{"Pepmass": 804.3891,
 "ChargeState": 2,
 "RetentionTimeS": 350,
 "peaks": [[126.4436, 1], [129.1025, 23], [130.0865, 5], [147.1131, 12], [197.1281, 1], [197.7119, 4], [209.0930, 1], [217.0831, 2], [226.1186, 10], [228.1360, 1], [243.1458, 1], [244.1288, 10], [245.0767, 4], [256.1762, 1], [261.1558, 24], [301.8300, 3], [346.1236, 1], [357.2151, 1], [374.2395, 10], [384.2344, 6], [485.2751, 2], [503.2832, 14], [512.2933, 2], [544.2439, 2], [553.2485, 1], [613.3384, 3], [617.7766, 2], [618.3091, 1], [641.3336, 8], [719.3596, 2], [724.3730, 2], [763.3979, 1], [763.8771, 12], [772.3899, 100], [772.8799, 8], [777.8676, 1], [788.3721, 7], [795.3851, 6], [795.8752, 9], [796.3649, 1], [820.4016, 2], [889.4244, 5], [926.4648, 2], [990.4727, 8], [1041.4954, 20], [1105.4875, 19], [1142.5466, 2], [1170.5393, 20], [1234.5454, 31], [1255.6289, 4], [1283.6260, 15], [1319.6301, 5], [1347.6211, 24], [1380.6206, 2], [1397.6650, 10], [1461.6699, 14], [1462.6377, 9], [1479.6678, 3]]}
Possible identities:
#1 RVQQEM[Oxidation]TTDELNK, 0.99
Molecular formula: C64H110N20O26S; Precursor mass error: +1.0 ppm; Intensity explained: 88%; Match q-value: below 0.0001; From protein: PX domain-containing protein (SMACR_00076, A0A8S8ZIT5); Residues: 412-424; Stretches of unproven order: R1-V2
Peak labels: p-CH4SO++ at 772.3899, b10 at 1234.5454, b11 at 1347.6211, y2 at 261.1558, y1-H2O at 129.1025, b10-CH4SO at 1170.5393, b9-CH4SO at 1041.4954, b9 at 1105.4875, b11-CH4SO at 1283.6260, y4 at 503.2832, b12 at 1461.6699, y1 at 147.1131, y3 at 374.2395, y2-NH3 at 244.1288, b12-CH4SO at 1397.6650, p-NH3++ at 795.8752, b5 at 641.3336, b8 at 990.4727, b6 at 788.3721, b3 at 384.2344, p-H2O++ at 795.3851, a11 at 1319.6301, b7 at 889.4244, y1-NH3 at 130.0865, internal DE at 245.0767, a5 at 613.3384, y4-H2O at 485.2751, b10++ at 617.7766, internal TD at 217.0831, b6-CH4SO at 724.3730, y6 at 719.3596, b9-H2O++ at 544.2439, b8-CH4SO at 926.4648, b4 at 512.2933, y7 at 820.4016, internal TDE at 346.1236, y2-H2O at 243.1458, y3-NH3 at 357.2151, b9++ at 553.2485, y5 at 618.3091, b2 at 256.1762, internal VQ at 228.1360

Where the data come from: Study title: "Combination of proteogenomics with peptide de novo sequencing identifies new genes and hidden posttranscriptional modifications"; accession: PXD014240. The specimen is from Sordaria macrospora. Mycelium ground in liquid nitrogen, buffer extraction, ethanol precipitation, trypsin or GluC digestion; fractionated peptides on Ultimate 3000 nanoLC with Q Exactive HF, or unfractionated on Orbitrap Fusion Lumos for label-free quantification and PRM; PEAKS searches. Peptides were produced with trypsin as the protease.